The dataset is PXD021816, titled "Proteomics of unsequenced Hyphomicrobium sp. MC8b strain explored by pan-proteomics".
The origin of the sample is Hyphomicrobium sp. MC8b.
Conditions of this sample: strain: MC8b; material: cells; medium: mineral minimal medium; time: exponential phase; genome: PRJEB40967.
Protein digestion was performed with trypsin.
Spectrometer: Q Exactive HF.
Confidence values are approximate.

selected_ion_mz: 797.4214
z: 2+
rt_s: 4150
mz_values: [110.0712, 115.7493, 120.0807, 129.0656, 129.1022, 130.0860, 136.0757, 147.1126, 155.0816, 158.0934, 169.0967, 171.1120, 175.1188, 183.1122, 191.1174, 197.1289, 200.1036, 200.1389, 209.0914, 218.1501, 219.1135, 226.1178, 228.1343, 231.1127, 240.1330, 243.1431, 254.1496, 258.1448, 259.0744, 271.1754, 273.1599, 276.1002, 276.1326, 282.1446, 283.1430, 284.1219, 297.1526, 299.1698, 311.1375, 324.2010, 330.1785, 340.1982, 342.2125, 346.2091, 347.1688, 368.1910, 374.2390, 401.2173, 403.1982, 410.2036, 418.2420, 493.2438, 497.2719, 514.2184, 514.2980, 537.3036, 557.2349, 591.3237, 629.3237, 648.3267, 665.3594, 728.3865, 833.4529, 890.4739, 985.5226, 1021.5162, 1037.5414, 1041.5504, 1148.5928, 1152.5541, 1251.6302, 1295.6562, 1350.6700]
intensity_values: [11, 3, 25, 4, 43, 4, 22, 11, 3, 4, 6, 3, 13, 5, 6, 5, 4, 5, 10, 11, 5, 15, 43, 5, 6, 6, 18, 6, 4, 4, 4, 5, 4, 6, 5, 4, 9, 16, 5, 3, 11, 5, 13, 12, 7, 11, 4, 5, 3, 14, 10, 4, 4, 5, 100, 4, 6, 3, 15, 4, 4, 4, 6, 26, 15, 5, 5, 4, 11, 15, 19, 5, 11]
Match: AGVAFYGSLVDPAAQK [almost certain, 99%]
Modifications: none
Chemical formula: C73H112N18O22
Precursor error: +5.3 ppm
Intensity explained: 55%
From protein: Carboxymethylenebutenolidase (SAMN04488557_2512, A0A1I7NKM3)
Location: 165-180
Order not fixed by the main ion series: A1-G2, G7-L9, P12-A13, A14-Q15
What each peak is:
- F immonium, 120.08
- b2, 129.07
- y1-H2O, 129.10
- y1-NH3, 130.09
- Y immonium, 136.08
- y1, 147.11
- internal PA, 169.10
- internal VA, 171.11
- internal AF-CO, 191.12
- internal AQ, 200.10
- a3, 200.14
- internal AF, 219.11
- b3, 228.13
- internal PAA, 240.13
- y2-NH3, 258.14
- a4, 271.18
- internal FY-CO, 283.14
- internal DPA, 284.12
- b4, 299.17
- internal FY, 311.14
- y3, 346.21
- internal PAAQ, 368.19
- y5-NH3, 497.27
- y5, 514.30
- y6, 629.32
- y12^2, 648.33
- y7, 728.39
- y10, 985.52
- y11, 1148.59
- y12, 1295.66